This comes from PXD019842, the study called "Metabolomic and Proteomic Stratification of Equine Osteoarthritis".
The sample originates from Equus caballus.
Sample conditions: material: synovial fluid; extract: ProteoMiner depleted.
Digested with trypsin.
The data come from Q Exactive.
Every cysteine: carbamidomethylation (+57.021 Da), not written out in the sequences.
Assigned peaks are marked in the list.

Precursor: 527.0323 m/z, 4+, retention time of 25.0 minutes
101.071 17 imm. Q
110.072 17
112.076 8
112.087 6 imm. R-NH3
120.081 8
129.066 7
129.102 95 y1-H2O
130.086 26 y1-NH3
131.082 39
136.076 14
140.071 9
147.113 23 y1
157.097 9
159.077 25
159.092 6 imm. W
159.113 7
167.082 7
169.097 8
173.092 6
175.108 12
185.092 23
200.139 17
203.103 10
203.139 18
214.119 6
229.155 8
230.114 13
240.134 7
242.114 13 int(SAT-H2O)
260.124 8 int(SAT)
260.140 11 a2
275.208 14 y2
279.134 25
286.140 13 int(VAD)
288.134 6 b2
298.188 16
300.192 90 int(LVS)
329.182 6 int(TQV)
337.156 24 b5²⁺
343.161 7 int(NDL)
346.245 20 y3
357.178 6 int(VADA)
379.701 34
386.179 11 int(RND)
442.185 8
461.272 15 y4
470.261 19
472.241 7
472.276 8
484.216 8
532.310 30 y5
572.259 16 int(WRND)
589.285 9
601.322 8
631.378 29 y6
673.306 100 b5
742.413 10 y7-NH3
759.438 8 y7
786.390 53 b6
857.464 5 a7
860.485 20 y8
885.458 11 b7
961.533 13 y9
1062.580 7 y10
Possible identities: {"TWRNDLVSATTTQVADAKK": "99%"}
Mods: none
Precursor mass error: +4.2 ppm
Intensity explained: 63%
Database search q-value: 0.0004
Protein: Inter-alpha-trypsin inhibitor heavy chain 2 (ITIH2, F7DAF6)
Location: 357-375
Organism: Equus caballus